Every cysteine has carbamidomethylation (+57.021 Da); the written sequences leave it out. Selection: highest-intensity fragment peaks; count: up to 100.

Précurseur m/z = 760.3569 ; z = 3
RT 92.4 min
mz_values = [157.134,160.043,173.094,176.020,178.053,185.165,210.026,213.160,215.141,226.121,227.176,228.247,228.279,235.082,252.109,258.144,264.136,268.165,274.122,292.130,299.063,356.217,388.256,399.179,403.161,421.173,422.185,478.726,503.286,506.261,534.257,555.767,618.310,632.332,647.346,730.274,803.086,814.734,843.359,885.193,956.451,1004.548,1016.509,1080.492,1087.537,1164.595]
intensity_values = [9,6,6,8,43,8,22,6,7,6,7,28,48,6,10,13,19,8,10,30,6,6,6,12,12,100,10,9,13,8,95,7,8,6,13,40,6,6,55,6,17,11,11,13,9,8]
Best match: NHFSDEILATASDM[+15.9949]IDDIQK (0.90)
Modifications: oxidation on M14
Monoisotopic mass: 2278.0423 Da
Mass error: +2.9 ppm
Bond coverage: 9 of 19
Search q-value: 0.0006
Residues the ladder does not order: N1-H2, S4-E6, A9-A11, S12-I15, I18-K20
Identified fragments: 235.08 b2-NH3 | 252.11 b2 | 258.14 y2-NH3 | 356.22 int(EIL) | 388.26 y3 | 399.18 b3 | 422.19 b7²⁺ | 478.73 b8²⁺ | 503.29 y4 | 555.77 b10-H2O²⁺ | 618.31 y5 | 730.27 b6 | 843.36 b7 | 956.45 b8 | 1080.49 y9

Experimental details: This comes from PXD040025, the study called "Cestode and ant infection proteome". Taxon: Temnothorax nylanderi. Digestion: trypsin. How were the spectra acquired? On Q Exactive HF, using HCD.